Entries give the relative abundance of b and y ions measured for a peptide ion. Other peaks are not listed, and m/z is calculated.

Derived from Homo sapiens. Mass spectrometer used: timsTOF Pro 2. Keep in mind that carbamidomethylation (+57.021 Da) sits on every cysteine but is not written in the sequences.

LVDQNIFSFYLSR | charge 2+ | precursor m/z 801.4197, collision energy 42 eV
1389.6797[6] <y(11)>
1274.6528[12] <y(10)>
1146.5942[23] <y(9)>
1032.5513[37] <y(8)>
919.4672[100] <y(7)>
772.3988[69] <y(6)>
685.3668[39] <y(5)>
683.3723[28] <b(6)>
570.2882[36] <b(5)>
538.2984[15] <y(4)>
456.2453[28] <b(4)>
375.2350[34] <y(3)>
328.1867[24] <b(3)>
262.1510[32] <y(2)>
213.1598[26] <b(2)>

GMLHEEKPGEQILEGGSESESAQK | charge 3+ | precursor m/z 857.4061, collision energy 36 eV
1334.6434[30] <y(13)>
1221.5593[34] <y(12)>
1212.5529[38] <b(23)++>
1148.5236[33] <b(22)++>
1135.0326[35] <y(21)++>
1108.5092[20] <b(10)>
1108.4753[29] <y(11)>
1066.5032[30] <y(20)++>
1001.9818[38] <y(19)++>
979.4666[24] <b(9)>
979.4327[47] <y(10)>
961.4517[60] <b(18)++>
937.4605[31] <y(18)++>
922.4113[24] <y(9)>
873.4130[38] <y(17)++>
865.3898[37] <y(8)>
853.4144[35] <b(16)++>
825.3923[32] <b(7)>
824.9036[46] <b(15)++>
824.8867[21] <y(16)++>
796.3929[46] <b(14)++>
796.3759[51] <y(15)++>
731.8716[75] <b(13)++>
731.8546[47] <y(14)++>
697.2974[34] <b(6)>
675.3295[100] <b(12)++>
667.8253[13] <y(13)++>
649.3151[25] <y(6)>
618.7875[58] <b(11)++>
611.2833[35] <y(12)++>
568.2548[18] <b(5)>
562.2831[22] <y(5)>
554.7413[62] <y(11)++>
439.2122[43] <b(4)>
433.2405[30] <y(4)>
302.1533[39] <b(3)>

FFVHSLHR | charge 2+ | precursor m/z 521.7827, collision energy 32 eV
895.4897[91] <y(7)>
748.4213[95] <y(6)>
731.3875[88] <b(6)>
649.3528[84] <y(5)>
512.2939[100] <y(4)>
425.2619[45] <y(3)>
295.1441[59] <b(2)>

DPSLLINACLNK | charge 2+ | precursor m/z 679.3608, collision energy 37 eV
945.5186[42] <y(8)>
832.4346[17] <y(7)>
719.3505[18] <y(6)>
605.3076[18] <y(5)>
534.2704[41] <y(4)>
526.2871[31] <b(5)>
300.1190[100] <b(3)>